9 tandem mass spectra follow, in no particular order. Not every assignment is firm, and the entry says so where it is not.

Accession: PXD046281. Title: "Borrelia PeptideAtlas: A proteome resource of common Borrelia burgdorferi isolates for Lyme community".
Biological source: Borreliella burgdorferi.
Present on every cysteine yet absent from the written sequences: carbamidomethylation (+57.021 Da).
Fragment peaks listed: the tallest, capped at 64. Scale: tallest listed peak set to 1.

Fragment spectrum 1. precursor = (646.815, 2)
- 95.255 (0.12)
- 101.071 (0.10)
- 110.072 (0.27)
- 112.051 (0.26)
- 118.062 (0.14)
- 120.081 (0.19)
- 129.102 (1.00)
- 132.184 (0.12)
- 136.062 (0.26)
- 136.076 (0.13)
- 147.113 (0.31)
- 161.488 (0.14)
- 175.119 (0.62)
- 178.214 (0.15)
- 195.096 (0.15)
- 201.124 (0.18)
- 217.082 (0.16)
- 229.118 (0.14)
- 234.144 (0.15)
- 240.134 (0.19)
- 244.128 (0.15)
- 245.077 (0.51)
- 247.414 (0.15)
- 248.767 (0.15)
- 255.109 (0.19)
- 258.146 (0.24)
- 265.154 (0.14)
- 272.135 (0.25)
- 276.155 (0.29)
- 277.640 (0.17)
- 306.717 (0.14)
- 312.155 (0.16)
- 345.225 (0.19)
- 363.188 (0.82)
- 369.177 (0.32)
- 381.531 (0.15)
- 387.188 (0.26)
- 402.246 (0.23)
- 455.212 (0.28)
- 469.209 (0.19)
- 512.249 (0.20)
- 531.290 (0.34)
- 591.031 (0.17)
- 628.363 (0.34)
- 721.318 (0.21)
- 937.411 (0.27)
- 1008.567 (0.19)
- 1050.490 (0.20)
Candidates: no reliable match

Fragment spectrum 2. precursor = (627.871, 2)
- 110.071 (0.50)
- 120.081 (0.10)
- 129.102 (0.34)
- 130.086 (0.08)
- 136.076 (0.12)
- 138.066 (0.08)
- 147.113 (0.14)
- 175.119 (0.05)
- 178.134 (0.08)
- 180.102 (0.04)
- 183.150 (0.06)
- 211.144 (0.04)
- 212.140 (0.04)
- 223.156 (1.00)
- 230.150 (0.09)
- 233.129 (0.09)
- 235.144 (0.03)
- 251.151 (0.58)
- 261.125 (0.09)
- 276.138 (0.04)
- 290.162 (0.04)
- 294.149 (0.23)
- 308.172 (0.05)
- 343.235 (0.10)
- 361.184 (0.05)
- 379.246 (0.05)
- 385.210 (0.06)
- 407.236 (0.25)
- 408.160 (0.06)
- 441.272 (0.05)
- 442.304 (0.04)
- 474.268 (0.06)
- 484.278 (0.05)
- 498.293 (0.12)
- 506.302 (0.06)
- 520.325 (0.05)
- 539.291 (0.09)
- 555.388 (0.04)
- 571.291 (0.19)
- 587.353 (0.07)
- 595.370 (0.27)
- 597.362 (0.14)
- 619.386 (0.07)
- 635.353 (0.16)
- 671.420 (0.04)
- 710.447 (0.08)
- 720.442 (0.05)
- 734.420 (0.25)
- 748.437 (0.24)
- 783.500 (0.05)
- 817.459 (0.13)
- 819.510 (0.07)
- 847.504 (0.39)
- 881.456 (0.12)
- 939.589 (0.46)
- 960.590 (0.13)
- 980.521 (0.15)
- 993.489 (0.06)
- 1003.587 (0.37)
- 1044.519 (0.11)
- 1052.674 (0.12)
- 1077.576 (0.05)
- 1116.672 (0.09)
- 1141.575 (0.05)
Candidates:
  HIGVIDLVLM(ox)K via the M+1 peak, probability 99%
Formula: C57H100N14O15S
Cleavages seen: 9 of 10
Residues the ladder does not order: V4-I5
Identified fragments:
mz,ion
147.113,y1+
294.149,y2+
506.302,y4+
619.386,y5+
734.420,y6+
1003.587,y9+
1116.672,y10+
251.151,b2+
308.172,b3+
520.325,b5+
635.353,b6+
748.437,b7+
847.504,b8+
960.590,b9+
129.102,y1-H2O+
130.086,y1-NH3+
230.150,y2-CH4SO+
276.138,y2-H2O+
343.235,y3-CH4SO+
442.304,y4-CH4SO+
555.388,y5-CH4SO+
783.500,y7-CH4SO+
939.589,y9-CH4SO+
1052.674,y10-CH4SO+
290.162,b3-H2O+
223.156,a2+
720.442,a7+
819.510,a8+
595.370,precursor-CH4SO++
233.129,internal-LM(ox)-CO
261.125,internal-LM(ox)
385.210,internal-GVID
441.272,internal-VIDL
110.071,Imm-H

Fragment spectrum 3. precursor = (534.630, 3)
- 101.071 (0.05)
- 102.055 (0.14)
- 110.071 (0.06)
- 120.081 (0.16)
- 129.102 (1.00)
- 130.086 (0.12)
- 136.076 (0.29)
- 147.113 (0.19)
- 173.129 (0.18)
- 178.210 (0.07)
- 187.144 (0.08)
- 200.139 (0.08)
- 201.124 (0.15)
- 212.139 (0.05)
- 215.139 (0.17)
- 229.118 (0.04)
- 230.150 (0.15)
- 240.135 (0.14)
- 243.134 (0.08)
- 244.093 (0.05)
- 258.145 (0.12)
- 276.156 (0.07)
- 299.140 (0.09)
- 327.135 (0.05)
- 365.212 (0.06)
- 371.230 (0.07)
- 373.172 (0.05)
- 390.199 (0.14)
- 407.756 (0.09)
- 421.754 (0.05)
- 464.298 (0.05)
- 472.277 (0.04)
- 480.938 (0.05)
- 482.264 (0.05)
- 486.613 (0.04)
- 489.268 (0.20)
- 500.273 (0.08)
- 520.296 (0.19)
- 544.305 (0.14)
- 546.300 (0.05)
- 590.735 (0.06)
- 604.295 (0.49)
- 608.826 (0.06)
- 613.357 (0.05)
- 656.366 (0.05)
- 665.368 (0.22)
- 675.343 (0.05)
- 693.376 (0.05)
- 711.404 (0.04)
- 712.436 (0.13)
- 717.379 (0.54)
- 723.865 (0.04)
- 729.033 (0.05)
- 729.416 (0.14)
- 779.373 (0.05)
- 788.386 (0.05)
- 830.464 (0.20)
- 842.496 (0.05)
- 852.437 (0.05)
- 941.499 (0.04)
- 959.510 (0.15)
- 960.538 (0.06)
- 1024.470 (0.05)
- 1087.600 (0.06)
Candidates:
  (ac)-TKIEKEILDVNEK via the M+1 peak, probability 99%
Formula: C70H121N17O25
Cleavages seen: 12 of 12
Residues the ladder does not order: none
Identified fragments:
mz,ion
147.113,y1+
276.156,y2+
390.199,y3+
489.268,y4+
604.295,y5+
717.379,y6+
830.464,y7+
959.510,y8+
1087.600,y9+
544.305,y9++
608.826,y10++
665.368,y11++
729.416,y12++
486.613,y12+++
129.102,y1-H2O+
130.086,y1-NH3+
258.145,y2-H2O+
373.172,y3-NH3+
941.499,y8-H2O+
656.366,y11-H2O++
371.230,internal-KIE
500.273,internal-IEKE
102.055,Imm-E

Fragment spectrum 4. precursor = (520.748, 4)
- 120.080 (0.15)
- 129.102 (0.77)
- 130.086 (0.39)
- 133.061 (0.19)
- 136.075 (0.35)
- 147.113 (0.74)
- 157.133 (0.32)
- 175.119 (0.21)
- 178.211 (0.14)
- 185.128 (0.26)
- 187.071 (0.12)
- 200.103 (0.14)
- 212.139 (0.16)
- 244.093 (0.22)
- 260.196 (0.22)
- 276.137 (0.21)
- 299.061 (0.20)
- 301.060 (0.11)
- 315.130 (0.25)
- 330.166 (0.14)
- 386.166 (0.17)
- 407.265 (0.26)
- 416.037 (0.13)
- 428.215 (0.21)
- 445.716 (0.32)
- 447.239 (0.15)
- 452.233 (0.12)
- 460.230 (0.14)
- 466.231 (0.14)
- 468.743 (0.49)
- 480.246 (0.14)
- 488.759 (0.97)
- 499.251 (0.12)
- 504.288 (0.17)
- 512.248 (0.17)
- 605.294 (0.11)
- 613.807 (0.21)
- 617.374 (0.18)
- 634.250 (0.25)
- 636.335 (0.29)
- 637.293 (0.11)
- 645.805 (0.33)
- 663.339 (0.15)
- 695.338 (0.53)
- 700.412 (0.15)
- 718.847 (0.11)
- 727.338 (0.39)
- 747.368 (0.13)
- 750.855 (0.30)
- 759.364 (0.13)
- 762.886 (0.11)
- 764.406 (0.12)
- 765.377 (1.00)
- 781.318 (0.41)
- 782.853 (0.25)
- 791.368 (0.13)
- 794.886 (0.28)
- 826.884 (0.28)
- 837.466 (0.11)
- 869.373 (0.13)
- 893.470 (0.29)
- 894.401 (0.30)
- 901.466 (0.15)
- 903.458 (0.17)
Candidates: none found

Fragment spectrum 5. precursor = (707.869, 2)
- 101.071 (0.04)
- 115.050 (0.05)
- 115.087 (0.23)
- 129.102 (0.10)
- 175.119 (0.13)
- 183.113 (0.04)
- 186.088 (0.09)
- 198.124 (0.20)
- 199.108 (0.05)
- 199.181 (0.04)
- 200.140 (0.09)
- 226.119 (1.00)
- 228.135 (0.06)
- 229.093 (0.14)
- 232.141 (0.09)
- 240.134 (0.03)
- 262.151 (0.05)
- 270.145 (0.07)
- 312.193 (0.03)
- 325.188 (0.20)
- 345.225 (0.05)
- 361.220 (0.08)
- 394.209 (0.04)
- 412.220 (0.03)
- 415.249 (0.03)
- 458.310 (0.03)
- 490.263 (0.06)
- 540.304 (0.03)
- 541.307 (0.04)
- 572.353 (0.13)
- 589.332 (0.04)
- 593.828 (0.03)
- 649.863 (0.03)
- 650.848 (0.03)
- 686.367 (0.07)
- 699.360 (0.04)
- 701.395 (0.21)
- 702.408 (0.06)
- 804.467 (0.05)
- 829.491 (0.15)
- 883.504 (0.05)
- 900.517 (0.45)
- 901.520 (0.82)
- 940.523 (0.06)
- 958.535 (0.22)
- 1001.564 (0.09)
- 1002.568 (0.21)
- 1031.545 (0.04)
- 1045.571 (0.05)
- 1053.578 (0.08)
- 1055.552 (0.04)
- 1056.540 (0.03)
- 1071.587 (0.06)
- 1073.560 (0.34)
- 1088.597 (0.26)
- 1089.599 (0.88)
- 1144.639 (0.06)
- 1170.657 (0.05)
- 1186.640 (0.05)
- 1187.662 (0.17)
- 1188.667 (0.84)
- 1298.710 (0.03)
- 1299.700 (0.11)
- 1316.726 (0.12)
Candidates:
  (ac)-ANLDEKENLIGR via the M+1 peak, probability 80%
  (ac)-AN(deam)LDEKENLIGR, probability 10%
Identified fragments under the best match:
mz,ion
175.119,y1+
232.141,y2+
345.225,y3+
458.310,y4+
572.353,y5+
701.395,y6+
829.491,y7+
415.249,y7++
958.535,y8+
1073.560,y9+
1186.640,y10+
593.828,y10++
650.848,y11++
940.523,y8-H2O+
1055.552,y9-H2O+
1056.540,y9-NH3+
702.408,y6+ M+1
1187.662,y10+ M+1

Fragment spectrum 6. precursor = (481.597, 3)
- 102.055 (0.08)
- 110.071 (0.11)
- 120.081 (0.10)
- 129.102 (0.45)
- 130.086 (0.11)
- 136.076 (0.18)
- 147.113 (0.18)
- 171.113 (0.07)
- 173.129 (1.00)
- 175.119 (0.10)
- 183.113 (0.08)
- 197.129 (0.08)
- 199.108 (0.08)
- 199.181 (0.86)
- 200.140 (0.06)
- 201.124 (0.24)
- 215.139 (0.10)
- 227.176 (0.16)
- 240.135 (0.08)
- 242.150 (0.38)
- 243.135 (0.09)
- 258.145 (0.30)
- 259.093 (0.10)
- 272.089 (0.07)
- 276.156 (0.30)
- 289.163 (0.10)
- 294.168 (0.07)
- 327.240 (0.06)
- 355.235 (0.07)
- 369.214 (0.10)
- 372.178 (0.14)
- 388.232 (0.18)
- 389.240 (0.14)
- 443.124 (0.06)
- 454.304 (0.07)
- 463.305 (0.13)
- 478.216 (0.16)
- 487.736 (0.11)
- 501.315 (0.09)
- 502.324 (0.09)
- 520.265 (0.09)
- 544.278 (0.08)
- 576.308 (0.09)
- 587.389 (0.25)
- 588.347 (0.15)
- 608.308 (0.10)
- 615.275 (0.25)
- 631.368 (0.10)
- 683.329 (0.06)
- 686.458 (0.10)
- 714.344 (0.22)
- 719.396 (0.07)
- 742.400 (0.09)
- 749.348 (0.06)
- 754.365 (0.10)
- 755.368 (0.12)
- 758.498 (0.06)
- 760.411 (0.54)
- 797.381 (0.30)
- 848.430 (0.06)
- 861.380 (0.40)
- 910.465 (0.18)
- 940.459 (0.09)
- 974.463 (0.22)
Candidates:
  LIGALIM(ox)VHSDEK via the M+1 peak, probability 99%
Formula: C63H108N16O20S
Cleavages seen: 9 of 12
Residues the ladder does not order: G3-A4, S10-D11
Identified fragments:
mz,ion
147.113,y1+
276.156,y2+
478.216,y4+
615.275,y5+
714.344,y6+
861.380,y7+
974.463,y8+
487.736,y8++
544.278,y9++
608.308,y11++
227.176,b2+
355.235,b4+
129.102,y1-H2O+
130.086,y1-NH3+
258.145,y2-H2O+
797.381,y7-CH4SO+
910.465,y8-CH4SO+
576.308,y11-CH4SO++
199.181,a2+
327.240,a4+
242.150,internal-IGA
102.055,Imm-E
110.071,Imm-H

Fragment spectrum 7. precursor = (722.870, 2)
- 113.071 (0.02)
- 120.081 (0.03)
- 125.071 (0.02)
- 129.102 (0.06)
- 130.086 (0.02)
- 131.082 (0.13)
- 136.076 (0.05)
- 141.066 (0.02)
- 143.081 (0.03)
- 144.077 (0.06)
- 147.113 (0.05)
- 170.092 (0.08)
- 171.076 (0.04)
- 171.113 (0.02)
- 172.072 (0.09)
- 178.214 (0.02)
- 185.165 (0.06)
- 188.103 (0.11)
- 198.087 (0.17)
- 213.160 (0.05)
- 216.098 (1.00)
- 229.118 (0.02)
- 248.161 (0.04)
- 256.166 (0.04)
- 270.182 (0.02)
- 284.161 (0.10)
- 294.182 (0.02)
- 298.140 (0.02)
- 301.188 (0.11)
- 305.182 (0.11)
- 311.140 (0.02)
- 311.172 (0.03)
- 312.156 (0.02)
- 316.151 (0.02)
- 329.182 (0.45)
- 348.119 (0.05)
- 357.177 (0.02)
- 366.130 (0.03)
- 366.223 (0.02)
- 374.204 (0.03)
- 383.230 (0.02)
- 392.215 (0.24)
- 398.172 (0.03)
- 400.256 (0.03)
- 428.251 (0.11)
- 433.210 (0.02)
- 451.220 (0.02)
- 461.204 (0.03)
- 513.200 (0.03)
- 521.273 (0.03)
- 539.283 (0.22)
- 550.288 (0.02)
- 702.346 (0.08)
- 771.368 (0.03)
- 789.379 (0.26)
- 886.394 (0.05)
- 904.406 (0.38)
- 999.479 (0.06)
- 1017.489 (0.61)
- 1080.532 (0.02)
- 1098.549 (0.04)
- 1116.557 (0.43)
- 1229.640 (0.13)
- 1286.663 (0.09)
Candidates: unassigned

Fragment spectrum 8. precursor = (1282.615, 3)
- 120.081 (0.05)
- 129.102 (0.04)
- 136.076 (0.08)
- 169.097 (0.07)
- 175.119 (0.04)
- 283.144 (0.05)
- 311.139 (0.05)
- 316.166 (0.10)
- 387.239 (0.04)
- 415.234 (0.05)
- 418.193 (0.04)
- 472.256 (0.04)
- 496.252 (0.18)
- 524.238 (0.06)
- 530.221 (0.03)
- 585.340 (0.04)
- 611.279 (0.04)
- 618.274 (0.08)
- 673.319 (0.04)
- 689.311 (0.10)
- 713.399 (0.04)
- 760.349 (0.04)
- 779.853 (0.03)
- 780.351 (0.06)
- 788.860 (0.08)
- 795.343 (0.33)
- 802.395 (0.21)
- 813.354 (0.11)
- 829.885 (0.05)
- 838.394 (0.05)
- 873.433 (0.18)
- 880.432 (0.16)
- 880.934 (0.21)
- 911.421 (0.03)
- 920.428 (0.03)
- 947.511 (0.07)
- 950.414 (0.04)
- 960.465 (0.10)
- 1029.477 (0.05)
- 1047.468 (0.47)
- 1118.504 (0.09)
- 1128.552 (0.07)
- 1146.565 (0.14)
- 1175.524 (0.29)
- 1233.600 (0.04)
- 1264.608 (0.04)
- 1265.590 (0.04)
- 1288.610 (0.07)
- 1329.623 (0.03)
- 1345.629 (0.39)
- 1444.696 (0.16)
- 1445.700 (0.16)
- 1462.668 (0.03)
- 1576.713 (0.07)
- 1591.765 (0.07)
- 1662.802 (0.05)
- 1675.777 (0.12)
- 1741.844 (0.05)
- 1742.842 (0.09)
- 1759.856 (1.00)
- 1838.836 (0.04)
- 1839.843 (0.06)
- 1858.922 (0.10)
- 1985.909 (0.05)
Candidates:
  KSSDAEALASSVSDNGGVYFVPAFVGLGAPHW(ox)DSYAR via the M+2 peak, probability 99%
Formula: C172H251N45O56
Cleavages seen: 27 of 36
Residues the ladder does not order: K1-D4, A5-E6, S11-V12, D14-N15, A29-P30, S34-A36
Identified fragments:
mz,ion
175.119,y1+
496.252,y4+
611.279,y5+
813.354,y6+
950.414,y7+
1118.504,y9+
1175.524,y10+
1288.610,y11+
1345.629,y12+
673.319,y12++
1444.696,y13+
1591.765,y14+
1662.802,y15+
1759.856,y16+
880.432,y16++
1858.922,y17+
418.193,b4+
618.274,b6+
689.311,b7+
802.395,b8+
873.433,b9+
960.465,b10+
1146.565,b12+
1233.600,b13+
1462.668,b15+
760.349,b16++
1576.713,b17+
788.860,b17++
1675.777,b18+
838.394,b18++
1838.836,b19+
1985.909,b20+
795.343,y6-H2O+
1741.844,y16-H2O+
1742.842,y16-NH3+
1029.477,b11-H2O+
1128.552,b12-H2O+
779.853,b17-H2O++
780.351,b17-NH3++
829.885,b18-NH3++
169.097,internal-PA
283.144,internal-YF-CO
311.139,internal-YF
316.166,internal-PAF
415.234,internal-FVPA
472.256,internal-PAFVG
585.340,internal-PAFVGL
120.081,Imm-F
136.076,Imm-Y
880.934,y16++ M+1
1445.700,y13+ M+1
1839.843,b19+ M+1

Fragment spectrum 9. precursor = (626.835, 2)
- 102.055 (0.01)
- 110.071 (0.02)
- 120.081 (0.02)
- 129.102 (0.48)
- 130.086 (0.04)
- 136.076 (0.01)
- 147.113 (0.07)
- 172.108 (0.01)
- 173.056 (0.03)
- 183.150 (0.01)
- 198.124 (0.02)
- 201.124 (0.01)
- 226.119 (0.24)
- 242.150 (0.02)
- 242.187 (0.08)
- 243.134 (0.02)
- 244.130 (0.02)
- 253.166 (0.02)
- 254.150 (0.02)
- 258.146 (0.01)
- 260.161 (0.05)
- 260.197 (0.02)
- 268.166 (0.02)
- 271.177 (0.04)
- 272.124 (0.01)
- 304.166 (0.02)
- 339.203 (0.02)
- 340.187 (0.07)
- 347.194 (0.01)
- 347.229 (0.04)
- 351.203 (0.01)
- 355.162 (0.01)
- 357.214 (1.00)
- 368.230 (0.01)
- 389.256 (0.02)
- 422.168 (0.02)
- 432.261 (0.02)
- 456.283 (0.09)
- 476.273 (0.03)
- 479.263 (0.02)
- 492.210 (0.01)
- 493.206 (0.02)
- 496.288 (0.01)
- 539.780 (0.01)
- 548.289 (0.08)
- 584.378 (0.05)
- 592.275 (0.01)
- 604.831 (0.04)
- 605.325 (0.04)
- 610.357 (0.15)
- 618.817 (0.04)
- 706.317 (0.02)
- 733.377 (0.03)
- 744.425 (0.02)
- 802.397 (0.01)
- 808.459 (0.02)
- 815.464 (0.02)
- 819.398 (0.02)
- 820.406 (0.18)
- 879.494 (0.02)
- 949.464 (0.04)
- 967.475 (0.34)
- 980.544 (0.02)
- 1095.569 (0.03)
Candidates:
  (ac)-LKFSQEESLK via the M+2 peak, probability 90%
Formula: C56H91N13O19
Cleavages seen: 8 of 9
Residues the ladder does not order: Q5-E6
Identified fragments:
mz,ion
147.113,y1+
260.197,y2+
347.229,y3+
476.273,y4+
733.377,y6+
820.406,y7+
967.475,y8+
1095.569,y9+
548.289,y9++
129.102,y1-H2O+
130.086,y1-NH3+
242.187,y2-H2O+
802.397,y7-H2O+
949.464,y8-H2O+
539.780,y9-NH3++
492.210,internal-FSQE
102.055,Imm-E
120.081,Imm-F